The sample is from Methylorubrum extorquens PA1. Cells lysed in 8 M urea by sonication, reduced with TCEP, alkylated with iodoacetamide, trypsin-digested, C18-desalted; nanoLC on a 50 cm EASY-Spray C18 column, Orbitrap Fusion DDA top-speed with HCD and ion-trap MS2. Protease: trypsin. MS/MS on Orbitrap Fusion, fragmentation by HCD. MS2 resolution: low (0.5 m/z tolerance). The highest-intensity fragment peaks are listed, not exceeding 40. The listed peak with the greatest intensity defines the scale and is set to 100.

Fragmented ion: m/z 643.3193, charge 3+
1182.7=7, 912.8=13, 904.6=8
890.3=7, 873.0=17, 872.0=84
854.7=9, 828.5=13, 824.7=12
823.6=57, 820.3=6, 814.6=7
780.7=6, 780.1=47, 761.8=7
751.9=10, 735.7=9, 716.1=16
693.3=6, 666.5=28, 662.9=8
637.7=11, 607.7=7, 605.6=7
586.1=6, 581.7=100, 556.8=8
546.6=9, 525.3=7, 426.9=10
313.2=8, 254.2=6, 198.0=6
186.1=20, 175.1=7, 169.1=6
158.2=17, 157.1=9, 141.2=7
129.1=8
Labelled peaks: {"157.1": "y1-H2O", "158.2": "a2 or y1-NH3", "169.1": "b2-NH3", "175.1": "y1", "186.1": "b2", "313.2": "y2-H2O", "426.9": "b5", "581.7": "y16^3", "605.6": "y17^3", "637.7": "parent-H2O^3", "666.5": "y11^2", "693.3": "b8-H2O", "716.1": "y12^2", "751.9": "y13^2", "780.1": "y14^2", "814.6": "y15-H2O^2", "823.6": "y15^2", "872.0": "y16^2"}
Match: NAPSGAVNQEGQEIAMRR
Confidence in the match: fairly high
Formula: C77H130N28O28S
Calculated monoisotopic mass: 1926.9330 Da
Precursor mass error: +1.6 ppm
Matched intensity: 70%
Backbone bonds with an ion: 8 of 17
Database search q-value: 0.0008
Observed mass: 1926.936 Da